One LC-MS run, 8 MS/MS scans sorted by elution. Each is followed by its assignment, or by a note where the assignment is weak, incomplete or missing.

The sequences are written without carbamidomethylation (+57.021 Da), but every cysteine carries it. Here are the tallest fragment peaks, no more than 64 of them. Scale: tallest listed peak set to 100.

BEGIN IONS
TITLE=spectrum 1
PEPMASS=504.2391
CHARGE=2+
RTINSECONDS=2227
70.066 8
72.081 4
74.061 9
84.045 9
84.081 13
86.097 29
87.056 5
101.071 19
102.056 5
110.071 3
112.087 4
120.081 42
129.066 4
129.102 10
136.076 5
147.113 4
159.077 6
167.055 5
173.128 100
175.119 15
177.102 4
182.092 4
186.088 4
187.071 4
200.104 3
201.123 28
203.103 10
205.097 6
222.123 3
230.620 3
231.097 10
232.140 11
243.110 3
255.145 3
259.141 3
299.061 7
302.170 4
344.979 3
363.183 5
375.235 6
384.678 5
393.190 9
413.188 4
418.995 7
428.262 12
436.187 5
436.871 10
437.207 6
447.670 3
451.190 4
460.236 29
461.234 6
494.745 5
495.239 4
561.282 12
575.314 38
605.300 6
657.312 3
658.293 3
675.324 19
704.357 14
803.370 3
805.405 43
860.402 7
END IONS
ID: FGQNTPMGR, fairly high, 90%
Chemical formula: C42H66N14O13S; Measured neutral mass: 1006.464 Da
Peak assignments:
70.066	imm(P)
74.061	imm(T)
84.045	imm(Q-NH3)
87.056	imm(N)
101.071	imm(Q)
112.087	imm(R-NH3)
120.081	imm(F)
175.119	y1
177.102	a2
205.097	b2
230.620	y4 2+
232.140	y2
363.183	y3
393.190	y7-H2O 2+
460.236	y4
495.239	parent-H2O 2+
561.282	y5
657.312	y6-H2O
658.293	y6-NH3
675.324	y6
860.402	y8

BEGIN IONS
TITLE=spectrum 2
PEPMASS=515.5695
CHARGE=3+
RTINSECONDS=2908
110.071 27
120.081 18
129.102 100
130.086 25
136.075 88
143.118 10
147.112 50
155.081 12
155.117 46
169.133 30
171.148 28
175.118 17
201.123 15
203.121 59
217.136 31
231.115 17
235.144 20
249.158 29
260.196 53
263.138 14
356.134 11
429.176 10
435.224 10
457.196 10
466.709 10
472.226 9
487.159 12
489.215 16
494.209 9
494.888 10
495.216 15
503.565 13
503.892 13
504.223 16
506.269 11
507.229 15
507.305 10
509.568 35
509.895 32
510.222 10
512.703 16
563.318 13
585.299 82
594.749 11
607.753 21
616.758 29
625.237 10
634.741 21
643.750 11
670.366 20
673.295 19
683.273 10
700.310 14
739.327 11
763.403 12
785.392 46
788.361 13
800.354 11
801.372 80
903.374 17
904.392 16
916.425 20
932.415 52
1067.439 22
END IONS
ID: no reliable match
Measured neutral mass: 1543.687 Da

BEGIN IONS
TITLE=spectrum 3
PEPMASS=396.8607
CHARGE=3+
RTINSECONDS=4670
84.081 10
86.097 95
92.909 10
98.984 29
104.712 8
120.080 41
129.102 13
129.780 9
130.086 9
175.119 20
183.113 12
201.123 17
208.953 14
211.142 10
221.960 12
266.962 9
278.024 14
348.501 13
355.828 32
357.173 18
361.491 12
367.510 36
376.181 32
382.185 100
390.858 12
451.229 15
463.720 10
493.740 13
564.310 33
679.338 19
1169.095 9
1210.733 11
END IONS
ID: no reliable match
Measured neutral mass: 1187.560 Da

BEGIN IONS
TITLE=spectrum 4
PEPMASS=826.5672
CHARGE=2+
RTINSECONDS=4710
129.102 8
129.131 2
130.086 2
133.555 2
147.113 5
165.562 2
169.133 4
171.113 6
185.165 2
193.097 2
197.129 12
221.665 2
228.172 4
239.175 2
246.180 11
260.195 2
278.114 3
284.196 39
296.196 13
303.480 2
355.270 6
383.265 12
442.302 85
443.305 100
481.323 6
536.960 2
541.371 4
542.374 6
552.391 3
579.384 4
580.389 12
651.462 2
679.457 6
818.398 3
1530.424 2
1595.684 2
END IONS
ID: unknown
Measured neutral mass: 1651.120 Da

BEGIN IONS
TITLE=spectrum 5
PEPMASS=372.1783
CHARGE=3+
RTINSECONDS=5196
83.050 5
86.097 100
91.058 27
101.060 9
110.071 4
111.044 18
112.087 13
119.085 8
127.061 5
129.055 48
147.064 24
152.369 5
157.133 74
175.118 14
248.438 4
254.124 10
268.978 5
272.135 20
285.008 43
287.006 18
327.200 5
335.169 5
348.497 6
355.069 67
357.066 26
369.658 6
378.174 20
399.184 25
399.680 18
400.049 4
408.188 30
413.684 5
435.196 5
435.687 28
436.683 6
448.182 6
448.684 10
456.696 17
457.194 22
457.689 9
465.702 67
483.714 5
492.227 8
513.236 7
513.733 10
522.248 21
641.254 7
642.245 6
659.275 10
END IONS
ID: no confident match
Measured neutral mass: 1113.513 Da

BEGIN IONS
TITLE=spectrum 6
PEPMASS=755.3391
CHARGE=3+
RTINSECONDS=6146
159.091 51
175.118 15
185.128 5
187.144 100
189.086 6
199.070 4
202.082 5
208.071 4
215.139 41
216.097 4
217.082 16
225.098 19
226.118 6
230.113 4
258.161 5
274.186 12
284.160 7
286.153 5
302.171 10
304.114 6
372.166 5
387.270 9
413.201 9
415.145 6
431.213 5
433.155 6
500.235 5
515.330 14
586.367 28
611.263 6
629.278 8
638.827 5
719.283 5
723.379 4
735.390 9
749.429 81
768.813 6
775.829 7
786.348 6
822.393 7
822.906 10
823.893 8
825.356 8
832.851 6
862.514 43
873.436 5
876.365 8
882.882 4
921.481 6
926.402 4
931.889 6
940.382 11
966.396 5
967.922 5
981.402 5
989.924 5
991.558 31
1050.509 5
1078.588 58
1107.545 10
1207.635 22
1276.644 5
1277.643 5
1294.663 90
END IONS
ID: not identified
Measured neutral mass: 2262.995 Da
Several fragments fit a peptide of similar m/z: TLSESEIYAQLVR [z=2] - y1 175.118, b2 215.139, y2 274.186, b3 302.171, y3 387.270, b4 431.213, y4 515.330, y5 586.367, y6 749.429, y7 862.514, y8 991.558, y9 1078.588, y10 1207.635, y11 1294.663

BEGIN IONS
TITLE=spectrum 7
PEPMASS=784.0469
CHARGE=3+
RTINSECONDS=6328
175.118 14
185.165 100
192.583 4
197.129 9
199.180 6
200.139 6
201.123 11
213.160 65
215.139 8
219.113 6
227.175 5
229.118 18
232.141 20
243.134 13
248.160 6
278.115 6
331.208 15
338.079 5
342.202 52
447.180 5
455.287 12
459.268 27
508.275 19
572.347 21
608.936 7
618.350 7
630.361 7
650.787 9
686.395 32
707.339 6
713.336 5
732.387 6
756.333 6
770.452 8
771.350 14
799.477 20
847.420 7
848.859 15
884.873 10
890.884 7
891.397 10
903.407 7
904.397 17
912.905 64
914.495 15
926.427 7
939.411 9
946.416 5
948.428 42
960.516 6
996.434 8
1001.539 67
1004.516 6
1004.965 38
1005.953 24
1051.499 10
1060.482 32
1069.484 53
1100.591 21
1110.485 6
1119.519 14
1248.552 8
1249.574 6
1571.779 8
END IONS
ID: no confident match
Measured neutral mass: 2349.119 Da
Several fragments fit a peptide of similar m/z: LVEIYNSGDEQVSDLNIQVGR [z=3] - y1 175.118, b2 213.160, y2 232.141, y3 331.208, b3 342.202, b4 455.287, y4 459.268, b5 618.350, y6 686.395, y7 799.477, y9 1001.539

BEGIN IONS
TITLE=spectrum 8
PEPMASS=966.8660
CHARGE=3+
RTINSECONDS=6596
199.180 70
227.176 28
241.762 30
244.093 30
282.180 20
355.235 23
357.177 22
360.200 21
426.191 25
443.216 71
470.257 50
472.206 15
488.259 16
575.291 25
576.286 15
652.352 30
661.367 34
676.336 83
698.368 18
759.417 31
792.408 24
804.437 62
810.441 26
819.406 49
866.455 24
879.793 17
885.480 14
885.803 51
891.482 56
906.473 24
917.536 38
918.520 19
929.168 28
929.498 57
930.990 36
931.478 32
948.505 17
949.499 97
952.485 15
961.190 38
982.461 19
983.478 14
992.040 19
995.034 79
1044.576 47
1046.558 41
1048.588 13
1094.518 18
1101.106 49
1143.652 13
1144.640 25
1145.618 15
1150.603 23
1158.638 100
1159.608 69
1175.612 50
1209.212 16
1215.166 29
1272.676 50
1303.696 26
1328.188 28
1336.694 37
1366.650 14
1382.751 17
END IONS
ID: unassigned
Measured neutral mass: 2897.576 Da

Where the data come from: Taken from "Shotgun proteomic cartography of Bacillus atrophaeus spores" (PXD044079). The sample comes from Bacillus atrophaeus ATCC 9372. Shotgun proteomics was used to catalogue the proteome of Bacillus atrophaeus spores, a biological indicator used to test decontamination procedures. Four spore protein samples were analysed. Experimental condition: strain: ATCC 9372; material: spores; extract: SDS-PAGE single band, trypsin digest. The protease here was trypsin. Which instrument? Q Exactive HF.